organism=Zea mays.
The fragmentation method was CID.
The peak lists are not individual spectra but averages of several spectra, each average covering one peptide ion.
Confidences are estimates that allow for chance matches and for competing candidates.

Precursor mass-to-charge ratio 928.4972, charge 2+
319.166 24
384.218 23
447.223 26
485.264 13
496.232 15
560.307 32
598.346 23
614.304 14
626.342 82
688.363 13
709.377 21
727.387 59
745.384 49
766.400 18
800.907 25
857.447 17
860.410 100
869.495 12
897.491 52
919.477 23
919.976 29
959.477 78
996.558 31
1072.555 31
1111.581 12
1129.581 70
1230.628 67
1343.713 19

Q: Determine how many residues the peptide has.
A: Number of residues: 18.

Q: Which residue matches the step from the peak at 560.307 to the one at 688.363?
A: The gap is 128.056, which matches glutamine (Q), residue mass 128.059.

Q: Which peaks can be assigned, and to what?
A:
| m/z | ion |
|---|---|
| 319.166 | y3 +SGR |
| 447.223 | y4 +Q |
| 560.307 | y5 +L |
| 688.363 | y6 +Q |
| 745.384 | y7 +G |
| 860.410 | y8 +D |
| 959.477 | y9 +V |
| 1072.555 | y10 +L |
| 1129.581 | y11 +G |
| 1230.628 | y12 +T |
| 1343.713 | y13 +I |
| 800.907 | y15^2 +QE |
| 857.447 | y16^2 +L |
| 384.218 | b4 |
| 626.342 | b6 +EI |
| 727.387 | b7 +T |
| 897.491 | b9 +GL |
| 996.558 | b10 +V |
| 1111.581 | b11 +D |
| 496.232 | b5-NH3 |
| 709.377 | b7-H2O |
| 766.400 | b8-H2O |
| 598.346 | a6 |
| 869.495 | a9 |
| 919.477 | prec-H2O^2 |
| 919.976 | prec-NH3^2 |

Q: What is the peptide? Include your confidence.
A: {"AALQEITGLVDGQLQSGR": 0.99}

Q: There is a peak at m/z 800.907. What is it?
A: The ion y15^2 gives the peak at m/z 800.907; it corresponds to the last 15 residues (QEITGLVDGQLQSGR), charge 2+.

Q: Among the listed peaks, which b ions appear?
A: b4, b6, b7, b9, b10 and b11.